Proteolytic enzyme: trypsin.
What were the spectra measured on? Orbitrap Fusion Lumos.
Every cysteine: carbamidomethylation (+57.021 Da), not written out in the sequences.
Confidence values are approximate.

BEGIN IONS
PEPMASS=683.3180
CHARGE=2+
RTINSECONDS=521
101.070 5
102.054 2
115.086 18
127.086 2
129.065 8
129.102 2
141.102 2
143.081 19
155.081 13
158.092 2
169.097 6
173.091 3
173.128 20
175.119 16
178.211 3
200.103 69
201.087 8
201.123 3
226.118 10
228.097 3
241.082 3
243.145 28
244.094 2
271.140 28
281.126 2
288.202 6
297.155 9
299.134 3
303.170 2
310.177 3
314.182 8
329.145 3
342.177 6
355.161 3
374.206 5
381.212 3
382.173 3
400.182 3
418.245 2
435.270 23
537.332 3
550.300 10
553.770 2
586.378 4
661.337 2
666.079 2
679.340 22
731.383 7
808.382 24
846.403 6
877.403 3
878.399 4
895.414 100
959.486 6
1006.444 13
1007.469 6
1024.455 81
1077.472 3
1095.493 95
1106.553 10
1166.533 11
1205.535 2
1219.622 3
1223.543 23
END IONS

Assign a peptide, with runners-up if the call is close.
AAGAAESEEDFLR 0.99

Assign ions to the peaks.
* 175.12 = y_1
* 288.20 = y_2
* 435.27 = y_3
* 550.30 = y_4
* 679.34 = y_5
* 808.38 = y_6
* 895.41 = y_7
* 1024.46 = y_8
* 1095.49 = y_9
* 1166.53 = y_10
* 1223.54 = y_11
* 143.08 = b_2
* 200.10 = b_3
* 271.14 = b_4
* 342.18 = b_5
* 158.09 = y_1-NH3
* 418.25 = y_3-NH3
* 877.40 = y_7-H2O
* 1006.44 = y_8-H2O
* 1205.54 = y_11-H2O
* 115.09 = a_2
* 243.15 = a_4
* 314.18 = a_5
* 101.07 = internal-AG-CO
* 129.07 = internal-AG
* 173.09 = internal-AE-CO
* 201.09 = internal-AE
* 329.15 = internal-GAAE
* 102.05 = imm E